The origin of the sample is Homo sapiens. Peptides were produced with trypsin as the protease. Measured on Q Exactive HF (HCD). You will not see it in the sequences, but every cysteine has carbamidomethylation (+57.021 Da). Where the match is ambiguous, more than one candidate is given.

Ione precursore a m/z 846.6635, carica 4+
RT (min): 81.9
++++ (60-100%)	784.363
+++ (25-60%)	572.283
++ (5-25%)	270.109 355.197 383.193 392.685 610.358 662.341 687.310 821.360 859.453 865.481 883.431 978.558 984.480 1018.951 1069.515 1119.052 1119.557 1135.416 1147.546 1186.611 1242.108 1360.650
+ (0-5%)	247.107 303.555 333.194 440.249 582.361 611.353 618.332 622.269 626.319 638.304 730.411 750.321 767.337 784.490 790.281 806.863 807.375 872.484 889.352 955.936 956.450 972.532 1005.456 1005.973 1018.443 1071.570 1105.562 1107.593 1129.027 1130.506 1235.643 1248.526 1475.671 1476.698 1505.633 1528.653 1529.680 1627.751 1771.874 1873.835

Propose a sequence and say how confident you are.
KVPDGLPSALEQLYMEHN(+0.98)NVYTVPDSYFR - 90%; KVPDGLPSALEQLYMEHNN(+0.98)VYTVPDSYFR - 5%
The peaks do not settle the modification site.

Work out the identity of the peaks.
int(PDG)	270.109
int(GLPS)	355.197
int(PDGL)	383.193
y(6) 2+	392.685
b(4)	440.249
y(4)	572.283
a(6)	582.361
b(6)	610.358
b(12) 2+	618.332
int(PSALEQ)	626.319
y(5)	687.310
y(6)-NH3	767.337
y(6)	784.363
y(13) 2+	806.863
b(9)	865.481
y(7)	883.431
b(10)	978.558
y(8)	984.480
y(16) 2+	1018.443
b(19) 2+	1069.515
b(11)	1107.593
b(20) 2+	1119.052
b(20) 2+ isotope	1119.557
y(9)-NH3	1130.506
y(9)	1147.546
b(12)	1235.643
b(22)-H2O 2+	1242.108
y(11)	1360.650
y(12)	1475.671
b(16)	1771.874

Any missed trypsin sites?
1 missed, following K1.

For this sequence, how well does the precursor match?
Theoretical m/z 846.6618; mass error +2.0 ppm.